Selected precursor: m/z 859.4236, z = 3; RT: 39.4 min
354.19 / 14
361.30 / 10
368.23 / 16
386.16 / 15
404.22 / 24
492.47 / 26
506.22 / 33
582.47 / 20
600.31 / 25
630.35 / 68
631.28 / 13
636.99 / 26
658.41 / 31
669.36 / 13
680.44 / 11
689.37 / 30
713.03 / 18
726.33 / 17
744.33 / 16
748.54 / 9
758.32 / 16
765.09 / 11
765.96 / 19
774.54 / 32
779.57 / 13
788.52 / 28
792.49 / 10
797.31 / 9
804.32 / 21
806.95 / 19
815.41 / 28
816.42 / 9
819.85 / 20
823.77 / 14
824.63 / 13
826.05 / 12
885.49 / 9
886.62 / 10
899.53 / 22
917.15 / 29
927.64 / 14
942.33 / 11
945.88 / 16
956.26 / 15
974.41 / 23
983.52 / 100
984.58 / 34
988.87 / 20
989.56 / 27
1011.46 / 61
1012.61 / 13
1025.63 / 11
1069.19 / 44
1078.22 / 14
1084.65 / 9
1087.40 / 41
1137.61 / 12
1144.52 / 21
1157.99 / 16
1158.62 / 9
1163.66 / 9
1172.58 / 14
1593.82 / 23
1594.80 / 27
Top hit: SSGATPVSGPPPPSASS[Formyl]TPAGQPTAVSR
Confidence: 20%
Runners-up: SSGATPVSGPPPPS[Formyl]ASSTPAGQPTAVSR 5%; SSGATPVSGPPPPSAS[Formyl]STPAGQPTAVSR 5%
The doubt is over which residue is modified.
Neutral mass: 2575.249 Da
Assignments for the first candidate:
354.19 / 14 [unassigned]
361.30 / 10 [y3]
368.23 / 16 [unassigned]
386.16 / 15 [b5-H2O]
404.22 / 24 [b5]
492.47 / 26 [y10^2+]
506.22 / 33 [unassigned]
582.47 / 20 [unassigned]
600.31 / 25 [b7]
630.35 / 68 [y6]
631.28 / 13 [y6 iso1]
636.99 / 26 [b15-H2O^2+]
658.41 / 31 [unassigned]
669.36 / 13 [b8-H2O]
680.44 / 11 [b16-H2O^2+]
689.37 / 30 [b16^2+]
713.03 / 18 [unassigned]
726.33 / 17 [b9-H2O]
744.33 / 16 [b9]
748.54 / 9 [unassigned]
758.32 / 16 [y7]
765.09 / 11 [unassigned]
765.96 / 19 [unassigned]
774.54 / 32 [unassigned]
779.57 / 13 [unassigned]
788.52 / 28 [b18-H2O^2+]
792.49 / 10 [unassigned]
797.31 / 9 [unassigned]
804.32 / 21 [unassigned]
806.95 / 19 [unassigned]
815.41 / 28 [y8]
816.42 / 9 [y8 iso1]
819.85 / 20 [y17^2+]
823.77 / 14 [unassigned]
824.63 / 13 [unassigned]
826.05 / 12 [unassigned]
885.49 / 9 [unassigned]
886.62 / 10 [y9]
899.53 / 22 [unassigned]
917.15 / 29 [y19^2+]
927.64 / 14 [unassigned]
942.33 / 11 [unassigned]
945.88 / 16 [unassigned]
956.26 / 15 [unassigned]
974.41 / 23 [unassigned]
983.52 / 100 [y10]
984.58 / 34 [y10 iso1]
988.87 / 20 [y21^2+]
989.56 / 27 [unassigned]
1011.46 / 61 [unassigned]
1012.61 / 13 [unassigned]
1025.63 / 11 [unassigned]
1069.19 / 44 [unassigned]
1078.22 / 14 [y23-H2O^2+]
1084.65 / 9 [y11]
1087.40 / 41 [y23^2+]
1137.61 / 12 [y24^2+]
1144.52 / 21 [unassigned]
1157.99 / 16 [b26^2+]
1158.62 / 9 [unassigned]
1163.66 / 9 [unassigned]
1172.58 / 14 [unassigned]
1593.82 / 23 [b18]
1594.80 / 27 [b18 iso1]

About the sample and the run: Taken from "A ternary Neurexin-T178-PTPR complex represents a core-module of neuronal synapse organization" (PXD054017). Species in the dataset: Mus musculus and Rattus norvegicus. The sample: material: brain membrane fraction; genotype: NRX3 knockout; treatment: affinity purification with anti-NRX3; method: Orbitrap Elite, CID top10. Digestion protease: trypsin. These are CID spectra. Fragment masses are of low resolution, good to about 0.5 m/z.